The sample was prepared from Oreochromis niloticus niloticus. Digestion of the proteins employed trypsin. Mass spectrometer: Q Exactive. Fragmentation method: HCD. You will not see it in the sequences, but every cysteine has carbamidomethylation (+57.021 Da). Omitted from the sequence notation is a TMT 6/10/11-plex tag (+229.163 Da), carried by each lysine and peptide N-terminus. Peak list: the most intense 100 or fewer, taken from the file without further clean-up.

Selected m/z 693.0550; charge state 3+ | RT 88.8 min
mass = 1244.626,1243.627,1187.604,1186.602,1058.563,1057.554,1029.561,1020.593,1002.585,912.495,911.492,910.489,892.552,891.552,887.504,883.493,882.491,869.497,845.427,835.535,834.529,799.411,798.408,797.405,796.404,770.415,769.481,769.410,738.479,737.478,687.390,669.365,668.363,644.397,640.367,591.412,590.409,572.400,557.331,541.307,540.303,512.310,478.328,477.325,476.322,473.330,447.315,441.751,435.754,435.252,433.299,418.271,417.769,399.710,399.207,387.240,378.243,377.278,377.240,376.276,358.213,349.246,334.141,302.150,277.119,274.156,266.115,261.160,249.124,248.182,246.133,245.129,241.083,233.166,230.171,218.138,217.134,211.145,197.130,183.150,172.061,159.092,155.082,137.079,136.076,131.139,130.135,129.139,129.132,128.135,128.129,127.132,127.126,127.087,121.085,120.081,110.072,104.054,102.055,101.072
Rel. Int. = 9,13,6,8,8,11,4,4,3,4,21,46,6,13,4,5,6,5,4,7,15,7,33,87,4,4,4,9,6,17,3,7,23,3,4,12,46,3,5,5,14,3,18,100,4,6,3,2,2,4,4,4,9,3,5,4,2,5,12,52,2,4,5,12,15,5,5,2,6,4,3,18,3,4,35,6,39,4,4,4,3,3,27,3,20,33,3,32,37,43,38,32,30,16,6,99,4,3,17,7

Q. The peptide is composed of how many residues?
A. 13 residues.

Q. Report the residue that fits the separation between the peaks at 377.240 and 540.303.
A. The distance between the peaks is 163.063, which fits the residue mass of tyrosine (Y), 163.063.

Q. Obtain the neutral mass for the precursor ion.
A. 2076.143 Da, the result of (m/z minus 1.00728) times 3.

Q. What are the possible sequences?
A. FYQEIFEGPFLTK - high

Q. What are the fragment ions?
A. 477.325: y2 | 120.081: immonium F | 797.405: b4 | 376.276: y1 | 590.409: y3 | 910.489: b5 | 128.135: tag reporter | 217.134: internal PF-CO | 128.129: tag reporter | 129.132: tag reporter | 230.171: cleaved tag | 798.408: b4 isotope | 131.139: tag reporter | 127.132: tag reporter | 129.139: tag reporter | 127.126: tag reporter | 155.082: internal GP | 668.363: b3 | 911.492: b5 isotope | 136.076: immonium Y | 245.129: internal PF | 478.328: y2 isotope | 737.478: y4 | 102.055: immonium E | 127.087: internal GP-CO | 834.529: y5 | 277.119: internal FE | 540.303: b2 | 891.552: y6 | 1243.627: b8 | 591.412: y3 isotope | 302.150: internal GPF | 377.240: b1 | 1057.554: b6 | 417.769: y5++ | 1244.626: b8 isotope | 769.410: a4 | 1058.563: b6 isotope | 1186.602: b7 | 835.535: y5 isotope | 669.365: b3 isotope | 101.072: immonium Q | 799.411: b4 2nd isotope | 121.085: immonium F isotope | 1187.604: b7 isotope | 882.491: a5 | 738.479: y4 isotope | 218.138: internal PF-CO isotope | 892.552: y6 isotope | 249.124: internal FE-CO | 377.278: y1 isotope | 334.141: internal FEG | 541.307: b2 isotope | 883.493: a5 isotope | 1020.593: y7 | 233.166: internal IF-CO | 912.495: b5 2nd isotope | 640.367: a3 | 418.271: y5++ isotope | 770.415: a4 isotope | 1029.561: a6 | 349.246: a1 | 1002.585: y7-H2O | 572.400: y3-H2O | 512.310: a2 | 246.133: internal PF isotope | 137.079: immonium Y isotope | 130.135: tag reporter | 358.213: internal PFL | 378.243: b1 isotope | 261.160: internal IF

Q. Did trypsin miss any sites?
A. The peptide contains none.

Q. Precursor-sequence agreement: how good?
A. Referenced to the computed m/z of 693.0519, the error is +4.5 ppm.

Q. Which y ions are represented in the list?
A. y1, y2, y3, y4, y5, y6 and y7.

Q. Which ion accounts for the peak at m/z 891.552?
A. The m/z 891.552 peak is y6, meaning the last 6 residues (GPFLTK), charge 1+.